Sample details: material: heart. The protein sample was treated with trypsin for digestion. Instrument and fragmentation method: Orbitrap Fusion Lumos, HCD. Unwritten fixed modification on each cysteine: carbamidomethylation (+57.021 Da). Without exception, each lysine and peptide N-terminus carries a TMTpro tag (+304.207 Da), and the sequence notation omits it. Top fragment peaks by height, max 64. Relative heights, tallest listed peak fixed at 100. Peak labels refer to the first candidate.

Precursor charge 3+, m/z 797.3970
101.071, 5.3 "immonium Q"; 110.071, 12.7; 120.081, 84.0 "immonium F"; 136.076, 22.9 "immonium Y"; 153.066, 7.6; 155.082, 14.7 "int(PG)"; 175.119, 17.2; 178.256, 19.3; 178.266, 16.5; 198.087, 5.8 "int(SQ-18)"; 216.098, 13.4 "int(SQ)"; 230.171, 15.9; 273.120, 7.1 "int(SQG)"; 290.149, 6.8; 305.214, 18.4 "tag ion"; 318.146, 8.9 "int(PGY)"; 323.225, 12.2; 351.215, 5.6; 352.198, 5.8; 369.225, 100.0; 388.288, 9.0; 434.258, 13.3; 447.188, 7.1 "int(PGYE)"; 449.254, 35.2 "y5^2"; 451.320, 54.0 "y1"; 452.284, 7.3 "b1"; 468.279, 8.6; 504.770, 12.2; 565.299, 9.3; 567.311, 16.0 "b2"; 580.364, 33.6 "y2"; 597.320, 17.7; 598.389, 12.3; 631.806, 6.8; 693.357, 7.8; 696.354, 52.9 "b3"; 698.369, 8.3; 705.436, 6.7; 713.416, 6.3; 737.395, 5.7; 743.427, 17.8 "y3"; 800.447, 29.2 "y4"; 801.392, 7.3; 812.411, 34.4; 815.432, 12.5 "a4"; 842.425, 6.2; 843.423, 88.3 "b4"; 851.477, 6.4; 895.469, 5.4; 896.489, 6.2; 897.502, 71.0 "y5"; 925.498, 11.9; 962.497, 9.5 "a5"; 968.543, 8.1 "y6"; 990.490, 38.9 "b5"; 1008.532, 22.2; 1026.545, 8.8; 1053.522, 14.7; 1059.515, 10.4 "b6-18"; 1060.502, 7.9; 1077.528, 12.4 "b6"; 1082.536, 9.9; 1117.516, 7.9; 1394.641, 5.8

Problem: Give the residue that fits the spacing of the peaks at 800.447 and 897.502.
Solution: Gap of 97.055 observed, consistent with residue mass 97.053 for proline (P).

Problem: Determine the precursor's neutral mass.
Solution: It is 2389.169 Da, since (m/z − 1.00728) × 3 gives that value.

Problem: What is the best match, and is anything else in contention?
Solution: FDEFFSQGCAPGYEK, probability 99%

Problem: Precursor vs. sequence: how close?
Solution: Using the theoretical m/z of 797.3921, one obtains an error of +6.1 ppm.

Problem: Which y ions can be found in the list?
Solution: y1, y2, y3, y4, y5 and y6.

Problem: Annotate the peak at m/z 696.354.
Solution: At m/z 696.354 the ion is b3, which denotes the first 3 residues (FDE), charge 1+.

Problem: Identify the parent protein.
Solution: Serotransferrin (Tf, Q921I1), residues 498 to 512; it is shared, with other genes numbering 1.